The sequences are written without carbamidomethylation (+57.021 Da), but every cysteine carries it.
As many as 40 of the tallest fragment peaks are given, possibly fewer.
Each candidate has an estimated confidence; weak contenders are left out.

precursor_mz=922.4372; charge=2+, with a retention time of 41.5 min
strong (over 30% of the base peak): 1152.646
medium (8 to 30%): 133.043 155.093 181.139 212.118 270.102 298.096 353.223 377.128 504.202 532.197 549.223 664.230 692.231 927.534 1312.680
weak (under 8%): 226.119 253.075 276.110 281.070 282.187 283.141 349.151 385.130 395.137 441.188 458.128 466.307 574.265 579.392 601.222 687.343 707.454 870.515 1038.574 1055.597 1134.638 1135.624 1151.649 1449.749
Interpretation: FSCHCPQGYQLLATR(+6)
Confidence: confident
PTMs: a heavy SILAC label on R15 | Molecular formula: C73[13C]6H120N24O23S2 | Share of listed intensity explained: 85% | Backbone bonds with an ion: 12 of 14 | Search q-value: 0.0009 | From protein: EGF-containing fibulin-like extracellular matrix protein 2 (EFEMP2, O95967) | Position in protein: 265-279 | Organism: Homo sapiens | Stretches of unproven order: F1-C3
Peak assignments: 181.139: y1, 282.187: y2, 353.223: y3, 466.307: y4, 579.392: y5, 707.454: y6, 870.515: y7, 927.534: y8, 1055.597: y9, 1152.646: y10, 1312.680: y11, 1449.749: y12, 395.137: b3, 532.197: b4, 692.231: b5, 1038.574: y9-NH3, 1134.638: y10-H2O, 1135.624: y10-NH3, 377.128: b3-H2O, 504.202: a4, 664.230: a5, 226.119: int. PQ, 270.102: int. CH-CO, 283.141: int. PQG, 298.096: int. CH, 349.151: int. QGY, 385.130: int. SCH, 458.128: int. CHC, 574.265: int. PQGYQ, 687.343: int. PQGYQL, 133.043: Imm-C(cam)

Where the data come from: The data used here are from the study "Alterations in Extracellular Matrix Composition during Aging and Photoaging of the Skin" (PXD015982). Species sampled: Homo sapiens. The sample: material: skin, hip. Protein cleavage by trypsin. Data were collected on LTQ Orbitrap Velos.